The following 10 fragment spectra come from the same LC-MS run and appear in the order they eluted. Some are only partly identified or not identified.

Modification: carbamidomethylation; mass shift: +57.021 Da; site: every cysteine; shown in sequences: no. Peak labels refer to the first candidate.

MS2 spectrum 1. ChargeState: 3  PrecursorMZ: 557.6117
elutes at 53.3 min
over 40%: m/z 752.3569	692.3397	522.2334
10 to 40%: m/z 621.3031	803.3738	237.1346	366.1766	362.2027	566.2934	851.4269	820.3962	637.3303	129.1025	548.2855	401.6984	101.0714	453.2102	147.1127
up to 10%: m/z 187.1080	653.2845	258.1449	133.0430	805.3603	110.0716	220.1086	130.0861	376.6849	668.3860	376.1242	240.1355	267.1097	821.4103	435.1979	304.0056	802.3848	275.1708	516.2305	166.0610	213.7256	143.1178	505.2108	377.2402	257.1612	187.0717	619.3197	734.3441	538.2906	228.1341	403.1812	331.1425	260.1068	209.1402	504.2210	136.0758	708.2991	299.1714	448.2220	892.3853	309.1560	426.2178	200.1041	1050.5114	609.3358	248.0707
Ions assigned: 101.0714 imm. Q; 129.1025 y1-H2O+; 130.0861 y1-NH3+; 136.0758 imm. Y; 143.1178 a1+; 147.1127 y1+; 240.1355 b2-H2O+; 258.1449 b2+; 453.2102 b8++; 734.3441 b6+
Assignment: K[Acetyl]SM[Oxidation]KSNNGYNQTLK
P(correct): 0.30

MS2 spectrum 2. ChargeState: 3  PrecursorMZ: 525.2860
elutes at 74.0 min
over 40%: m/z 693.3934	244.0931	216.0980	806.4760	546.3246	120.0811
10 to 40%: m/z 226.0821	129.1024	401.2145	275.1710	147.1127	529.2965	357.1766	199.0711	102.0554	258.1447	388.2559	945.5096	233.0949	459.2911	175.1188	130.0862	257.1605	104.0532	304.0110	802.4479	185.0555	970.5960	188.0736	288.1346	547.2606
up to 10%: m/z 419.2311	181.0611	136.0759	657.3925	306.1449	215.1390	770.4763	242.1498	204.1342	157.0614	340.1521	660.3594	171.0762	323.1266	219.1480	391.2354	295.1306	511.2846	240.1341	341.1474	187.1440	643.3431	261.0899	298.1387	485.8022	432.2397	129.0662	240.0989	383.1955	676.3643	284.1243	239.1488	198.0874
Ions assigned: no ion series assigned
Assignment: no confident match

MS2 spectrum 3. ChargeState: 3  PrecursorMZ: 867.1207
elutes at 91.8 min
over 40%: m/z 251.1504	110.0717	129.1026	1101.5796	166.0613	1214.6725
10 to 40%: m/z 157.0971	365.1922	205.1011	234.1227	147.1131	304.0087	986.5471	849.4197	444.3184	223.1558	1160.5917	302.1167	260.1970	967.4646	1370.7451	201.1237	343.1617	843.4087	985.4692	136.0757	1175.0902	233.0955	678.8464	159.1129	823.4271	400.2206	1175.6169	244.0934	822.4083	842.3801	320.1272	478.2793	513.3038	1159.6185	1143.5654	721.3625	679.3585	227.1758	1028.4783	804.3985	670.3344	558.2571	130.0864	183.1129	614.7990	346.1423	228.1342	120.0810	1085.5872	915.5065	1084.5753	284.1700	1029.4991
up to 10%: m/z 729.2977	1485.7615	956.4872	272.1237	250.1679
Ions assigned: no ion series assigned
Assignment: no reliable match

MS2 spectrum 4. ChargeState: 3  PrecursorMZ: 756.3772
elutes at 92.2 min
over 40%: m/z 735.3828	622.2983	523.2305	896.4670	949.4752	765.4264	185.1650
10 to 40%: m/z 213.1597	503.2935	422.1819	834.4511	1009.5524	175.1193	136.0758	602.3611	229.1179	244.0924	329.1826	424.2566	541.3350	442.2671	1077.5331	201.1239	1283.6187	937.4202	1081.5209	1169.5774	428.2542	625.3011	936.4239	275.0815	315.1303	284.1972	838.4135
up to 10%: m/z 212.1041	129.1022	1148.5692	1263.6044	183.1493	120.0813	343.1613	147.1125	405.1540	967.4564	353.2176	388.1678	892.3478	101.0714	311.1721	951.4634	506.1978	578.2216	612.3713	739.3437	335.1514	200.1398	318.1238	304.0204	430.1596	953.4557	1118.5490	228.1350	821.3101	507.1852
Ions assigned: no ion series assigned
Assignment: no confident match

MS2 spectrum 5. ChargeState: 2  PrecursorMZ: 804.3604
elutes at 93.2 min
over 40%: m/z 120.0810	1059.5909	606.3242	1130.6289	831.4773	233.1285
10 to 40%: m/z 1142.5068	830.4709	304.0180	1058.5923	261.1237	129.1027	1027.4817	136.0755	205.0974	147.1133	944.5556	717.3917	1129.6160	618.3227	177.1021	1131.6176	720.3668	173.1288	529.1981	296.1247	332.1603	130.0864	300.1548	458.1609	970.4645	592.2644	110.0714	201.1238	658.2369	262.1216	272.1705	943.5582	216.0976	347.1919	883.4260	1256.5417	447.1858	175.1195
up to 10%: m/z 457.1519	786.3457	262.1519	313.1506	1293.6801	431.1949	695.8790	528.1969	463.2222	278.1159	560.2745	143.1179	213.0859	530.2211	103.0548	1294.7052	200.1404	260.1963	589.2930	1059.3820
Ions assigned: no ion series assigned
Assignment: unknown

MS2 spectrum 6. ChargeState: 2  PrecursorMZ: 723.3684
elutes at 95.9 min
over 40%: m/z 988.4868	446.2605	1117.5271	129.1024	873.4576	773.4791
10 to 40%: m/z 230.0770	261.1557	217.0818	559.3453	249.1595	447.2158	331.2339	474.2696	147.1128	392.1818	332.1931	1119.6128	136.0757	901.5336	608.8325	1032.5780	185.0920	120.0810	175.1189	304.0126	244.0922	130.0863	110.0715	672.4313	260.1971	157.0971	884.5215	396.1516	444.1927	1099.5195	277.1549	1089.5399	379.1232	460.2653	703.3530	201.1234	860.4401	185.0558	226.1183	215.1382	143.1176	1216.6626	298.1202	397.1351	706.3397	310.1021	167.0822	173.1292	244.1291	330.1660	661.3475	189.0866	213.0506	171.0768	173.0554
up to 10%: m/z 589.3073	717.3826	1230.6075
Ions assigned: no ion series assigned
Assignment: no confident match

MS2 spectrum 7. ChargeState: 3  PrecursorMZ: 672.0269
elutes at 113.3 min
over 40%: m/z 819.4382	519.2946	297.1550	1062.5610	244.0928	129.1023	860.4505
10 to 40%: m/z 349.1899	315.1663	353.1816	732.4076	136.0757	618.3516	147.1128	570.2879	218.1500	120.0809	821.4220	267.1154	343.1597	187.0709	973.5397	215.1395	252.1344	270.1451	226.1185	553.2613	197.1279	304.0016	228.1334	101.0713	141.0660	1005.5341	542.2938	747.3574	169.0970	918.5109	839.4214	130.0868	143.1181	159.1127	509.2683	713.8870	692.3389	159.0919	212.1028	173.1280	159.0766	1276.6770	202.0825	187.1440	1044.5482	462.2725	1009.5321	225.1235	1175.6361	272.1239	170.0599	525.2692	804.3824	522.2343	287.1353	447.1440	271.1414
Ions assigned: no ion series assigned
Assignment: no peptide assigned

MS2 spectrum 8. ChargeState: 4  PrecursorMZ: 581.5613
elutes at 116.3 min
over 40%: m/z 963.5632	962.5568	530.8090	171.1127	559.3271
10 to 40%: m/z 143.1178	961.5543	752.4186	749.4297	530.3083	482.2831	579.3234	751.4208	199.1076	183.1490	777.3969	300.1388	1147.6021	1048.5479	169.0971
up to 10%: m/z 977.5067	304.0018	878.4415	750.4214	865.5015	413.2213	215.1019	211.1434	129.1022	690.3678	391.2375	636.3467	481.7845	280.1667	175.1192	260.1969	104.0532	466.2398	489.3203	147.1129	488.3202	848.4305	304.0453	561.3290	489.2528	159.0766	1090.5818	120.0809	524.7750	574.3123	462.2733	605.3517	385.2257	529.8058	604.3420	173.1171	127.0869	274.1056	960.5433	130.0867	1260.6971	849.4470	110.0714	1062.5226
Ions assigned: no ion series assigned
Assignment: unassigned

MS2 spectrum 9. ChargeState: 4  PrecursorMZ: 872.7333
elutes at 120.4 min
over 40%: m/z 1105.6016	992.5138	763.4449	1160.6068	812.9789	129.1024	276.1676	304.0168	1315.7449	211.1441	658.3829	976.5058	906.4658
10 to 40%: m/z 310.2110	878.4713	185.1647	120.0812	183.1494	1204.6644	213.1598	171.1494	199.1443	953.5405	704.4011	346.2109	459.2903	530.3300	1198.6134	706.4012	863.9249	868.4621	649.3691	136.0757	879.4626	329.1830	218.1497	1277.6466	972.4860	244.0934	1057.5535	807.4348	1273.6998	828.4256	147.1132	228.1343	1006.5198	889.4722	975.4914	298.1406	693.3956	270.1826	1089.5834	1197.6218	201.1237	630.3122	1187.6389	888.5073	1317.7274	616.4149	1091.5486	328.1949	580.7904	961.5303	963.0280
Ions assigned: no ion series assigned
Assignment: no confident match

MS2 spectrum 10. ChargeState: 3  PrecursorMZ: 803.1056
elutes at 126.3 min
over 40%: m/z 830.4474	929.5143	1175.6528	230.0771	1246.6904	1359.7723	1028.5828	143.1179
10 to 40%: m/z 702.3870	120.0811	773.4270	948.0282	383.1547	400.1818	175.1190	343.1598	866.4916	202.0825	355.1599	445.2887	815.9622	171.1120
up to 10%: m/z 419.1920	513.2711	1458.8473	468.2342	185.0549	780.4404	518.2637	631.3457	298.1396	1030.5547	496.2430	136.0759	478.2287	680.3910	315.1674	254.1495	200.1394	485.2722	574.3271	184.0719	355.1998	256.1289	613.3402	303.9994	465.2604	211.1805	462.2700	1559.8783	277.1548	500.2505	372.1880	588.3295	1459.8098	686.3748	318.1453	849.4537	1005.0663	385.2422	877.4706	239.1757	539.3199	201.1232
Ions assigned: 120.0811 imm. F; 136.0759 imm. Y; 143.1179 a2+; 171.1120 b2+; 175.1190 y1+; 200.1394 int. AK; 201.1232 int. TV; 277.1548 int. IY; 385.2422 int. ATVL; 400.1818 int. AQEA; 445.2887 y4+; 465.2604 y9++; 574.3271 y5+; 588.3295 y11++; 680.3910 y13++; 702.3870 y6+; 773.4270 y7+; 780.4404 y15++; 815.9622 y16++; 830.4474 y8+; 866.4916 y17++; 929.5143 y9+; 948.0282 y18++; 1028.5828 y10+; 1175.6528 y11+; 1246.6904 y12+; 1359.7723 y13+; 1458.8473 y14+; 1459.8098 b14-H2O+; 1559.8783 y15+
Assignment: GLNNIYTATVLAFVVGAQEAAKR isolated at M+1
P(correct): 0.90
Mods: none
Elemental formula: C108H176N30O32
Theoretical neutral mass: 2405.3067 Da

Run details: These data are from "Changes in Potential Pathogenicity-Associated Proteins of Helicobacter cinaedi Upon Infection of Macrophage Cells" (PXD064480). Source organism: Helicobacter cinaedi CCUG 18818 = ATCC BAA-847. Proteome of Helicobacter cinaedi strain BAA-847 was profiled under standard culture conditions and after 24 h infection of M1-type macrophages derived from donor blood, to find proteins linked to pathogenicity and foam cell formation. Conditions of this sample: strain: ATCC BAA-847. Protease for the digest: trypsin. Spectra were acquired on Q Exactive HF.